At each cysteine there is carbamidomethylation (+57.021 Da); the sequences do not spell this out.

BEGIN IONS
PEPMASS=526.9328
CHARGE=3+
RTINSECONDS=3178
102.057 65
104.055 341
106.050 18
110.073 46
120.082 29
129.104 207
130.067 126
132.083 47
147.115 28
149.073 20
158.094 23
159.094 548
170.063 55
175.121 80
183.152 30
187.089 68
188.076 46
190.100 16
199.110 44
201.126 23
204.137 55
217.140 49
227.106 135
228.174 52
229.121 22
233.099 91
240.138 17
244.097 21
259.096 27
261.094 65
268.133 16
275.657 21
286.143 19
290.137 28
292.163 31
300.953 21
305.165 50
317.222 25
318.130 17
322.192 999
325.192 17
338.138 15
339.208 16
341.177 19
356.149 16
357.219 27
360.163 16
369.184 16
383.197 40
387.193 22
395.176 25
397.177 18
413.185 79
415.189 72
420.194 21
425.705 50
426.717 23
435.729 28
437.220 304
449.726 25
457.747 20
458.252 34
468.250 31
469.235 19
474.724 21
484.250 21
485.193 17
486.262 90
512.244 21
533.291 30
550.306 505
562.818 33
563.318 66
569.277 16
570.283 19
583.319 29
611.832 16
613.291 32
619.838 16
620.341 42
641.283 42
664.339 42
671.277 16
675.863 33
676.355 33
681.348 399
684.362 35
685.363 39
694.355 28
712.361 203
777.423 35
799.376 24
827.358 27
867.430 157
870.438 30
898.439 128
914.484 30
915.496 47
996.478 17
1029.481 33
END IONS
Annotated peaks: {"175.121": "y1+ +R", "322.192": "y2+ +F", "437.220": "y3+ +D", "550.306": "y4+ +L", "275.657": "y4++", "681.348": "y5+ +M", "341.177": "y5++", "867.430": "y6+ +W", "996.478": "y7+ +E", "228.174": "b2+ +VK", "357.219": "b3+ +E", "486.262": "b4+ +E", "583.319": "b5+ +P", "292.163": "b5++", "712.361": "b6+ +E", "898.439": "b7+ +W", "449.726": "b7++", "1029.481": "b8+ +M", "158.094": "y1-NH3+", "305.165": "y2-NH3+", "420.194": "y3-NH3+", "425.705": "y6-NH3++", "339.208": "b3-H2O+", "468.250": "b4-H2O+", "469.235": "b4-NH3+", "694.355": "b6-H2O+", "684.362": "a6+", "199.110": "internal-EP-CO", "201.126": "internal-LD-CO", "227.106": "internal-EP", "229.121": "internal-LD", "259.096": "internal-EE", "290.137": "internal-WM-CO", "318.130": "internal-WM", "338.138": "internal-EEP-H2O", "356.149": "internal-EEP", "360.163": "internal-MLD", "369.184": "internal-KEE-H2O", "387.193": "internal-KEE", "395.176": "internal-PEW-H2O", "413.185": "internal-PEW", "484.250": "internal-KEEP", "485.193": "internal-EEPE", "102.057": "imm. E", "104.055": "imm. M", "120.082": "imm. F", "159.094": "imm. W"}
Ranked matches: {"VKEEPEWMLDFR": "confident"}
Modified residues: none
Precursor mass error: +13.8 ppm
Explained intensity: 70%
Cleavages seen: 10 of 11
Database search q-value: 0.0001
Protein: Fe-S cluster assembly protein SufB (sufB, A0AAW9K441)
Protein positions: 45-56
Measured neutral mass: 1577.777 Da
Order not fixed by the main ion series: V1-K2

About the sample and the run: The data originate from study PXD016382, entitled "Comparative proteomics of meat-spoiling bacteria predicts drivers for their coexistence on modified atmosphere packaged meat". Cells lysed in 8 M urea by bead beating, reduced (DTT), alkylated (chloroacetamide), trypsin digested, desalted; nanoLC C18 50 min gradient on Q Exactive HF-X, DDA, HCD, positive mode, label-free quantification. Sample details: material: bacterial cells; medium: meat simulation medium; time: exponential growth phase. Peptides were generated by digestion with trypsin. How were the spectra acquired? On Q Exactive HF-X, using HCD.